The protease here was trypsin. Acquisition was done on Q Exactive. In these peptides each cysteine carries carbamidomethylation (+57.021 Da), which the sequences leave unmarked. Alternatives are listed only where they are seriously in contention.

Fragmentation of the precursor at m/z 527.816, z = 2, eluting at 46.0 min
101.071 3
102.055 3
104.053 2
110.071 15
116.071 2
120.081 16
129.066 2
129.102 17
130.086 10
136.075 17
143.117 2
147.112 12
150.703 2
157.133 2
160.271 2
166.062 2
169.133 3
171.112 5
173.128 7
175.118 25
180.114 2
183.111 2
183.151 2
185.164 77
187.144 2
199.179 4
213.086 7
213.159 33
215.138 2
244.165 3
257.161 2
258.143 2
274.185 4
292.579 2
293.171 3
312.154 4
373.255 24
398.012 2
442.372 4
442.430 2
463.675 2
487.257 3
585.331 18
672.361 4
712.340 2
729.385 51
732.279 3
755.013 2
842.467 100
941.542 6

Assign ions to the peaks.
175.118 y1 +R, 274.185 y2 +V, 373.255 y3 +V, 585.331 y5 +PD, 293.171 y5 2+, 672.361 y6 +S, 729.385 y7 +G, 842.467 y8 +L, 941.542 y9 +V, 213.159 b2 +IV, 257.161 y2-NH3, 185.164 a2, 143.117 int(LG-CO), 171.112 int(LG), 213.086 int(PD), 258.143 int(LGS), 312.154 int(PDV)

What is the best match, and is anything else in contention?
IVLGSPDVVR
Probability: 0.99

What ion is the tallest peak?
It is y8 at m/z 842.467: the last 8 residues (LGSPDVVR), charge 1+.

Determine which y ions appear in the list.
y1, y2, y3, y5, y6, y7, y8 and y9.

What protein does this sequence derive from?
DNA mismatch repair protein MutL (mutL, A0AA87NNM9, Treponema medium), residues 277 to 286.